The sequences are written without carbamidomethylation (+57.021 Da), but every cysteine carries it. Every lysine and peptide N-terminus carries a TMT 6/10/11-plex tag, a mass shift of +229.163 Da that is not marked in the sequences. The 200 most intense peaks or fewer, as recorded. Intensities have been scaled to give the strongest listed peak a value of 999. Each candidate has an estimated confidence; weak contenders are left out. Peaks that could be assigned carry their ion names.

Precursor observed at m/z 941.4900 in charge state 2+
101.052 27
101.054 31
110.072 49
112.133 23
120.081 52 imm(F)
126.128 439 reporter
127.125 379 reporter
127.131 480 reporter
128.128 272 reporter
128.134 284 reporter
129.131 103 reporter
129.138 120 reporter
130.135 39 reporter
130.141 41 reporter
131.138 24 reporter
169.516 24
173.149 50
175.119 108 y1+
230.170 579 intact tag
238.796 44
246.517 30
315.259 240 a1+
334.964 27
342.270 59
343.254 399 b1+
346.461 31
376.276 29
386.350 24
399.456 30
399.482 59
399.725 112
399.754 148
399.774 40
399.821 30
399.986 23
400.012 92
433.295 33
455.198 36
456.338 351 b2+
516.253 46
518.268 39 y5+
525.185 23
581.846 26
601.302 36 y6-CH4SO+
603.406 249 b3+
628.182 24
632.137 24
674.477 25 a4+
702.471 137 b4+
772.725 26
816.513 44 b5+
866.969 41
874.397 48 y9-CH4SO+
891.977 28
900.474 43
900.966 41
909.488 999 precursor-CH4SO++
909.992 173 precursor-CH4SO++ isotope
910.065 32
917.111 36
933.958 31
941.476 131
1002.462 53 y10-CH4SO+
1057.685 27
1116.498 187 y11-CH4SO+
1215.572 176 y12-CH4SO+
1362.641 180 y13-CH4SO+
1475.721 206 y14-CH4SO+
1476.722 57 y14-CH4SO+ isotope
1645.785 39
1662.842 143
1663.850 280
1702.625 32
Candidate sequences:
1. ILFVNQGSEM[Oxidation]ASQGR (99%)
Chemical formula: C77[13C]4H133N22[15N]O26S | Calculated monoisotopic mass: 1880.9617 Da | Precursor mass error: +2.0 ppm | Share of listed intensity explained: 75% | Taxon: Rattus norvegicus | Measured neutral mass: 1880.965 Da

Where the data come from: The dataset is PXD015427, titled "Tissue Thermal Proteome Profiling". The origin of the sample is Rattus norvegicus. Thermal proteome profiling is applied to tissues from animals dosed with the histone deacetylase inhibitor panobinostat, and to whole blood, to map proteome-wide thermal stability and organ-specific target and off-target engagement. Samples heated across a temperature range are multiplexed with TMT10 labels, so each run holds several temperature points. Protease used: trypsin. These are HCD spectra acquired on Q Exactive.